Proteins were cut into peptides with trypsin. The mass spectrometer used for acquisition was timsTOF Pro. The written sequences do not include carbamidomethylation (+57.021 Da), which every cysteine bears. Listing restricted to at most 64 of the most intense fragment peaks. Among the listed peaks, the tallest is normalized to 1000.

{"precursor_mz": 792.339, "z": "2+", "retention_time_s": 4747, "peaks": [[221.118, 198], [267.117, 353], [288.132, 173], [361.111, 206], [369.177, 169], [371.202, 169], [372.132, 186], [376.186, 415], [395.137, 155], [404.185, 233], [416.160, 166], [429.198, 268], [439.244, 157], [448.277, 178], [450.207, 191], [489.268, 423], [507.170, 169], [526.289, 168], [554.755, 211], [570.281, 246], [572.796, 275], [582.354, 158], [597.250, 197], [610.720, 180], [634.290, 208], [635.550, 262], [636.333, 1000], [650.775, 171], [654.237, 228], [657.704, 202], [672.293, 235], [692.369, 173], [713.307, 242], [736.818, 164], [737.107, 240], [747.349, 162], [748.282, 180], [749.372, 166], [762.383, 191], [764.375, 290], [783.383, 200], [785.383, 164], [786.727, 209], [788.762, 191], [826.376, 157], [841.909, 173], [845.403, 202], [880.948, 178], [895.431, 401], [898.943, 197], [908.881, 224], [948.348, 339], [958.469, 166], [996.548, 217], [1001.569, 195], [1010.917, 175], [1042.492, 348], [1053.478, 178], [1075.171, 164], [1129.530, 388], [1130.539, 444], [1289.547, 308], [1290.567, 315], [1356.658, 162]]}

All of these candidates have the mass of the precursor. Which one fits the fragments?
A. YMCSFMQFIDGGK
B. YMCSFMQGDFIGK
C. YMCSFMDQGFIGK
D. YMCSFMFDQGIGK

A, namely YMCSFMQFIDGGK. The matched b and y ions number 8 for A, 6 for B, 4 for C and 4 for D.

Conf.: 99%
Peak labels:
  267.117 a2
  376.186 y4
  395.137 internal CSF
  489.268 y5
  636.333 y6
  895.431 y8
  948.348 b7
  1042.492 y9
  1129.530 y10
  1130.539 y10 13C
  1289.547 y11